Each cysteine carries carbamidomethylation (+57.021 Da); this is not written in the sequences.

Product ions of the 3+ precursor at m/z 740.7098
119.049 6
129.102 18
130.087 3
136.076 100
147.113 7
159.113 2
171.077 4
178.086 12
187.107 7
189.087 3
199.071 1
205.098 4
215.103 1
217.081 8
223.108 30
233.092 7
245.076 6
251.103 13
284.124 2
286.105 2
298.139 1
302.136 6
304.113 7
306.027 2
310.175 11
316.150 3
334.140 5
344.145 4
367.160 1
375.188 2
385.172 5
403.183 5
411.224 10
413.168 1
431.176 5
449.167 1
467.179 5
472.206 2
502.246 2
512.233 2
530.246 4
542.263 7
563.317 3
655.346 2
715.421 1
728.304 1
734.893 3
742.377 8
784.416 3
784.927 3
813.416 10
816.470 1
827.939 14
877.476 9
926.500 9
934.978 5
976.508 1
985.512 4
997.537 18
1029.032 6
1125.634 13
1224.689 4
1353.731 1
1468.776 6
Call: YSTDVSVDEVKALASLMTYK, very strong
Share of listed intensity explained: 89% | Bonds covered: 19 of 19 | Stretches of unproven order: none
Annotation:
119.049 6 n/a
129.102 18 y1-H2O
130.087 3 y1-NH3
136.076 100 immonium Y
147.113 7 y1
159.113 2 int VS-CO
171.077 4 int ST-H2O
178.086 12 n/a
187.107 7 int VS
189.087 3 int ST
199.071 1 int TD-H2O
205.098 4 n/a
215.103 1 int DV
217.081 8 int TD
223.108 30 a2
233.092 7 b2-H2O
245.076 6 int DE
251.103 13 b2
284.124 2 int DVS-H2O
286.105 2 int STD-H2O
298.139 1 int TDV-H2O
302.136 6 int DVS
304.113 7 int STD
306.027 2 n/a
310.175 11 y2
316.150 3 int TDV
334.140 5 b3-H2O
344.145 4 int VDE
367.160 1 n/a
375.188 2 n/a
385.172 5 n/a
403.183 5 int STDV
411.224 10 y3
413.168 1 n/a
431.176 5 int SVDE
449.167 1 b4-H2O
467.179 5 b4
472.206 2 n/a
502.246 2 n/a
512.233 2 n/a
530.246 4 n/a
542.263 7 y4
563.317 3 y10 2+
655.346 2 y5
715.421 1 n/a
728.304 1 n/a
734.893 3 y13 2+
742.377 8 y6
784.416 3 y14 2+
784.927 3 n/a
813.416 10 y7
816.470 1 n/a
827.939 14 y15 2+
877.476 9 y16 2+
926.500 9 y8
934.978 5 y17 2+
976.508 1 y18-H2O 2+
985.512 4 y18 2+
997.537 18 y9
1029.032 6 y19 2+
1125.634 13 y10
1224.689 4 y11
1353.731 1 y12
1468.776 6 y13

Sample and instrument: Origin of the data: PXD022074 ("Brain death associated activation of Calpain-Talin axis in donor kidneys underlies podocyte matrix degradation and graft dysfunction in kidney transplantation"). The sample was prepared from Homo sapiens. Digestion: trypsin. MS/MS acquired on Q Exactive HF.